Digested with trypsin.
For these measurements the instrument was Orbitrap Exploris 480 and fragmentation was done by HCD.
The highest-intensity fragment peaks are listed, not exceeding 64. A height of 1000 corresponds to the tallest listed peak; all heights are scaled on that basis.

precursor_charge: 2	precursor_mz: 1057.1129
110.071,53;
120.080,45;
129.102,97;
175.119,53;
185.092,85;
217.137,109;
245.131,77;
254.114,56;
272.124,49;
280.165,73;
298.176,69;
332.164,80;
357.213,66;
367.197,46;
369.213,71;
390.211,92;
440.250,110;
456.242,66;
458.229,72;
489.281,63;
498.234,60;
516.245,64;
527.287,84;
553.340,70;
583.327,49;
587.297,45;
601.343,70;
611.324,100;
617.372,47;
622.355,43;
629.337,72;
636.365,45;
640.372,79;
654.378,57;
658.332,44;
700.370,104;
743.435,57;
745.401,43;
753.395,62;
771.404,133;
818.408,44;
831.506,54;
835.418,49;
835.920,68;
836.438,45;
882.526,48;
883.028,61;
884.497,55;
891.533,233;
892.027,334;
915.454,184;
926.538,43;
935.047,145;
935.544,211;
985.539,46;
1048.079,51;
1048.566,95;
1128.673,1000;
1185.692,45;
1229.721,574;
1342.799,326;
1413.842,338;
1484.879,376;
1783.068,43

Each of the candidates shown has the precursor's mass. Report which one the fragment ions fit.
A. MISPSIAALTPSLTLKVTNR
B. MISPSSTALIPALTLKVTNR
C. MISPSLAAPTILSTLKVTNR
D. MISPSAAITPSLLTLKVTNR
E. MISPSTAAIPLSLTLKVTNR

MISPSIAALTPSLTLKVTNR, labeled A. The matched b and y ions number 20 for A, 10 for B, 16 for C, 14 for D and 10 for E.

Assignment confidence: 99%
Fragment annotation: y1 (175.119); y3 (390.211); y4 (489.281); y5 (617.372); y7 (831.506); y10 (1128.673); y11 (1229.721); y12 (1342.799); y13 (1413.842); y14 (1484.879); y17++ (891.533); y18++ (935.047); b2 (245.131); b3 (332.164); b5 (516.245); b6 (629.337); b7 (700.370); b8 (771.404); b9 (884.497); b10 (985.539); y17-H2O++ (882.526); y17-NH3++ (883.028); y18-NH3++ (926.538); b5-H2O (498.234); b6-H2O (611.324); b8-H2O (753.395); a2 (217.137); internal SP (185.092); internal SPS-H2O (254.114); internal SPS (272.124); internal ISP-H2O (280.165); internal ISP (298.176); internal AALT (357.213); internal PSIA (369.213); internal PSIAA (440.250); y17++ isotope (892.027); y18++ isotope (935.544)